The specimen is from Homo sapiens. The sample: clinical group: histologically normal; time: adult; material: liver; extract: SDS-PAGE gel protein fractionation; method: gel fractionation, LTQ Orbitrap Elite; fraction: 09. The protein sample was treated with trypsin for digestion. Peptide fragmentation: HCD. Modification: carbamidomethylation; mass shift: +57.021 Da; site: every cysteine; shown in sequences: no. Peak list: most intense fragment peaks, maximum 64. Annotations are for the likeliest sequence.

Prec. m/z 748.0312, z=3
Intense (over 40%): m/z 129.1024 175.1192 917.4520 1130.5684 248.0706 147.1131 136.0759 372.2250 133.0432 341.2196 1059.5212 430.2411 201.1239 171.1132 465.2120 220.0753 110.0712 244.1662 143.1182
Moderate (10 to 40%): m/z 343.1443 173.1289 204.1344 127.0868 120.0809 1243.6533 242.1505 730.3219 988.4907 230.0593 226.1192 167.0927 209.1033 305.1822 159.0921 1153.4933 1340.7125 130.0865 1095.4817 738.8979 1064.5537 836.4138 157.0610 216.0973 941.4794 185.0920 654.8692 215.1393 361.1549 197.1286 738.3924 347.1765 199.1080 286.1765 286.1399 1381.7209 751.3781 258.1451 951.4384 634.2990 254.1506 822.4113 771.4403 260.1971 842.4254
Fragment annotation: 175.1192 is y1; 917.4520 is y8; 1130.5684 is y11; 248.0706 is b2; 133.0432 is a1; 1059.5212 is y10; 220.0753 is a2; 110.0712 is imm. H; 343.1443 is b3-H2O; 1243.6533 is y12; 988.4907 is y9; 230.0593 is b2-H2O; 361.1549 is b3; 634.2990 is y5
Potential peptides:
  CSITEAQAHLAAAPSVCEAVR at M+1 [90%]
Intensity explained: 32% | Bond coverage: 9 of 20 | Protein match: Glucokinase regulatory protein (GCKR, Q14397) | Organism: Homo sapiens | Residues the ladder does not order: C1-S2, T4-H9, P14-V16, C17-V20